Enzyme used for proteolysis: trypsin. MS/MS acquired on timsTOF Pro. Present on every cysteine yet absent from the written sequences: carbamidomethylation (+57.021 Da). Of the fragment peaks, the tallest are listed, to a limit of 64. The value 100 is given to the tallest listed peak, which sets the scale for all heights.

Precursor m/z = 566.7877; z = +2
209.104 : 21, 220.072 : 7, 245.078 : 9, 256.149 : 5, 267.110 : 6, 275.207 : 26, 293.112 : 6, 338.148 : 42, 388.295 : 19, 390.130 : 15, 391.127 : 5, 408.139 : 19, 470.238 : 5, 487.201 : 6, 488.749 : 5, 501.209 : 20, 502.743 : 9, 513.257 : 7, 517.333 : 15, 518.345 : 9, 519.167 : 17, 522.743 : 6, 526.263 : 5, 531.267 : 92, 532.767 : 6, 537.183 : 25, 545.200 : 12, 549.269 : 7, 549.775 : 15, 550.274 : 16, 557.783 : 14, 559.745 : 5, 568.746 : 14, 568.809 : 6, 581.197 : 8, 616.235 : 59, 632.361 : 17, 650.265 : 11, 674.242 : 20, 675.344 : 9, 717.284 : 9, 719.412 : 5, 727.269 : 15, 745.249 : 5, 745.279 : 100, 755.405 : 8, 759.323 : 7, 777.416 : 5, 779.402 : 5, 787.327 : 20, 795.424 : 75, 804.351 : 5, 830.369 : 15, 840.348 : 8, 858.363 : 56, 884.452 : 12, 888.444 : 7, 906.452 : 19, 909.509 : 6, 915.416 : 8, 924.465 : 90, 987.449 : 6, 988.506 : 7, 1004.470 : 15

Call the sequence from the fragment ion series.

A precursor at m/z 566.7877 with charge 2+ means a neutral mass of 1131.561 Da.

We read the y series from the C-terminus, starting from water plus a proton (19.018):
y2 275.207: +256.189 = maybe K + K
y3 388.295: +113.088 = L/I
y4 517.333: +129.038 = E
y5 632.361: +115.028 = D
y6 795.424: +163.063 = Y
y7 924.465: +129.041 = E
From the last y ion up to MH+: 208.10 = possibly A + H

b ions in order from the N-terminus, measured from a proton (1.007):
b2 209.104: +208.097 = possibly A + H
b3 338.148: +129.044 = E
b4 501.209: +163.061 = Y
b5 616.235: +115.026 = D
b6 745.279: +129.044 = E
b7 858.363: +113.084 = L/I
Delta (MH+ - H2O - last b): 256.19 = maybe K + K

Result: {208.097}EYDEL{256.189}, incomplete where a mass is shown. I and L are not distinguished.

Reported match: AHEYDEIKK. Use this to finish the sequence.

The gap of 208.097 is AH, calculated 208.096.
The gap of 256.189 is KK, calculated 256.190.
Whole peptide: calculated 1131.556 Da, measured 1131.561.

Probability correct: 0.99
Identified fragments:
b2	209.104
int(DE)	245.078
int(HE)	267.110
y2	275.207
int(EY)	293.112
b3	338.148
y3	388.295
int(EYD-H2O)	390.130
int(EYD)	408.139
b4	501.209
y4	517.333
y8²⁺	531.267
int(EYDE)	537.183
int(HEYD)	545.200
prec-H2O²⁺	557.783
b5	616.235
y5	632.361
a6	717.284
b6-H2O	727.269
b6	745.279
y6-H2O	777.416
y6	795.424
a7	830.369
b7-H2O	840.348
b7	858.363
y7-H2O	906.452
y7	924.465